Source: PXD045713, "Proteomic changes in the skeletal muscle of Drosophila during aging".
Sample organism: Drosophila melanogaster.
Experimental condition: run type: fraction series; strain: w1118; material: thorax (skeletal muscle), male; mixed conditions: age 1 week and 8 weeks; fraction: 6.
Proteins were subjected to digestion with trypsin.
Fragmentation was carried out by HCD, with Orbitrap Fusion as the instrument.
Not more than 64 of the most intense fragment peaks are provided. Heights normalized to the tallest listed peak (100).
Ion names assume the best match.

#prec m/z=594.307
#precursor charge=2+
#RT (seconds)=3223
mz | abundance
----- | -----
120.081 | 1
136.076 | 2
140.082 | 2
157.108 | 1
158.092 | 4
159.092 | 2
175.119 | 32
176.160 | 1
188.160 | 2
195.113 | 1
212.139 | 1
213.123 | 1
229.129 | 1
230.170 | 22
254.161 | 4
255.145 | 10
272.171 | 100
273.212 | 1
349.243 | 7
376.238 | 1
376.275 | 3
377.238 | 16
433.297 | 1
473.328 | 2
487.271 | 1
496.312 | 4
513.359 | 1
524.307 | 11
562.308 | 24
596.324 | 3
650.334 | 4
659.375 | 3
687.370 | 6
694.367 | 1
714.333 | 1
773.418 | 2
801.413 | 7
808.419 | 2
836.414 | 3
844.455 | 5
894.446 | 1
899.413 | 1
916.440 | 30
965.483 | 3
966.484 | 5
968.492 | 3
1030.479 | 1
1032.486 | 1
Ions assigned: 175.119 -> y1+ +R; 272.171 -> y2+ +P; 377.238 -> b1+ +(+229.16)-F; 524.307 -> b2+ +F; 687.370 -> b3+ +Y; 801.413 -> b4+ +N; 916.440 -> b5+ +D; 157.108 -> y1-H2O+; 158.092 -> y1-NH3+; 254.161 -> y2-H2O+; 255.145 -> y2-NH3+; 899.413 -> b5-NH3+; 349.243 -> a1+; 496.312 -> a2+; 659.375 -> a3+; 773.418 -> a4+; 120.081 -> immonium F; 136.076 -> immonium Y; 230.170 -> whole tag
Putative peptide: (+229.16)-FFYNDPR [98%]
PTMs: a TMT 6/10/11-plex tag on the N-terminus
Elemental formula: C54[13C]4H79N12[15N]O14
Monoisotopic mass: 1186.5974 Da
Intensity explained: 76%
Cleavages seen: 6 of 6